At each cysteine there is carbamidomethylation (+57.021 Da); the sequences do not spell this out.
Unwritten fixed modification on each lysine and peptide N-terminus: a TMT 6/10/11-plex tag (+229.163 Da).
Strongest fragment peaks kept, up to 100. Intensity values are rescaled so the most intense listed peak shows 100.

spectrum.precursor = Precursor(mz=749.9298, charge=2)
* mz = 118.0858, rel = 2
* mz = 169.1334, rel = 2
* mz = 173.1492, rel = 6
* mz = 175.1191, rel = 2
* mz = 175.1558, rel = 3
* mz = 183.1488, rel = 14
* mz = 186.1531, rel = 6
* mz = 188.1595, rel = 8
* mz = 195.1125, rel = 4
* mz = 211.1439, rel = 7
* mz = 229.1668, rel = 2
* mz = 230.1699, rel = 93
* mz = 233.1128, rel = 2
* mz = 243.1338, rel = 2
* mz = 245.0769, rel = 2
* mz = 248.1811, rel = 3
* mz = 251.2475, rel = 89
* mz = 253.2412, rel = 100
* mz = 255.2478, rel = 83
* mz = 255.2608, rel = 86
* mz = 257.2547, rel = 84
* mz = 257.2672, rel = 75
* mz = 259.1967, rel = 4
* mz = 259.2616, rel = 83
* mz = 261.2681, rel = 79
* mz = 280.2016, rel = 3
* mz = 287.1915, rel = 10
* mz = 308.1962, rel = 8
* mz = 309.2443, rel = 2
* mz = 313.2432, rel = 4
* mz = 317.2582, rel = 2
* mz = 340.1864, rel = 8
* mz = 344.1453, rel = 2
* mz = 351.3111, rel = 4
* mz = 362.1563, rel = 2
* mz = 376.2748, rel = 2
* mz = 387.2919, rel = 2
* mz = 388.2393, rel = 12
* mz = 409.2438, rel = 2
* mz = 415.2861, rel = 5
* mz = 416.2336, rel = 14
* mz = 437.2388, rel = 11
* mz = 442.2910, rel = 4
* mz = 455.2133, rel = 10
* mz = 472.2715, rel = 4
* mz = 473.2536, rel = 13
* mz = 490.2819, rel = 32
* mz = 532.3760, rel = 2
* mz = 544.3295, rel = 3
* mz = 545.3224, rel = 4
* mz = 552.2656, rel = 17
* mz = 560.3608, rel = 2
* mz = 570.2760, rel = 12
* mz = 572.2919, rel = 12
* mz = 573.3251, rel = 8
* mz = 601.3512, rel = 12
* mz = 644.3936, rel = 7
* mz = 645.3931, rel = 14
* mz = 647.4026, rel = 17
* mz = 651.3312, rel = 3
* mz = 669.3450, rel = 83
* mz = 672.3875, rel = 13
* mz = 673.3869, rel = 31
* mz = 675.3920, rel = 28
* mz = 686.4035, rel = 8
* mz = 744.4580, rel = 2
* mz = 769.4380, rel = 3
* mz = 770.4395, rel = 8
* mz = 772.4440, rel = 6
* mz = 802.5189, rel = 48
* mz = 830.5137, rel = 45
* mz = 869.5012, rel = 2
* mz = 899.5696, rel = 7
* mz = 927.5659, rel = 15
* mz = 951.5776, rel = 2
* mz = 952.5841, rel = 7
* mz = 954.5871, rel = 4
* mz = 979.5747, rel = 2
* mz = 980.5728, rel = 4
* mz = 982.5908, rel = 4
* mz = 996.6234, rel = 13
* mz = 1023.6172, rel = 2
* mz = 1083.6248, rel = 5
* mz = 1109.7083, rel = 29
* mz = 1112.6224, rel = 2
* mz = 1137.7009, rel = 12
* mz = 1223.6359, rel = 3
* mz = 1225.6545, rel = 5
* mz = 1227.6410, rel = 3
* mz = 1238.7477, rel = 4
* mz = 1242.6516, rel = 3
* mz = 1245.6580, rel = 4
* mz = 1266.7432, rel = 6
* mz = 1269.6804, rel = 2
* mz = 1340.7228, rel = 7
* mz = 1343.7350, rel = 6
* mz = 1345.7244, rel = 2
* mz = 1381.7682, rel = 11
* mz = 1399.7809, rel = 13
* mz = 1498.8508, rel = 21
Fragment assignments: y1 +V 118.09 | y2 +D 233.11 | y3 +E 362.16 | y5 +PI 572.29 | y6 +P 669.35 | y8 +GK 1083.62 | b1 +G 287.19 | b2 +E 416.23 | b3 +G 473.25 | b4 +K 830.51 | b5 +P 927.57 | b7 +PI 1137.70 | b8 +E 1266.74 | b9 +D 1381.77 | y3-H2O 344.15 | y6-H2O 651.33 | a1 259.20 | a2 388.24 | a4 802.52 | a5 899.57 | a7 1109.71 | a8 1238.75 | prec 1498.85 | whole tag 230.17
Call: GEGKPPIEDV (confident, 99%)
PTMs: only the fixed ones
Theoretical neutral mass: 1497.8445 Da
Explained intensity: 29%
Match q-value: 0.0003
Protein match: Uncharacterized protein (MGAL_10B034270, A0A8B6H837)
Neutral mass: 1497.845 Da

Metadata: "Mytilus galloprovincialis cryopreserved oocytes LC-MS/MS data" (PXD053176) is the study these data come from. Sample source (organism): Mytilus galloprovincialis. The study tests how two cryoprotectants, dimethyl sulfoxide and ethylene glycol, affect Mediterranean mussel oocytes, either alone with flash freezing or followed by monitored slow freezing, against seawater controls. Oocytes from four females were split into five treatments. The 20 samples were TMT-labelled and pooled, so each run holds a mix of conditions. Recorded for this sample: material: oocytes; multiplexed conditions: seawater control, DMSO 1.5 M, ethylene glycol 1.5 M, each cryoprotectant with flash freezing or monitored slow freezing; fraction: 3. Enzyme: trypsin. The experiment used LTQ Orbitrap Elite as its mass spectrometer.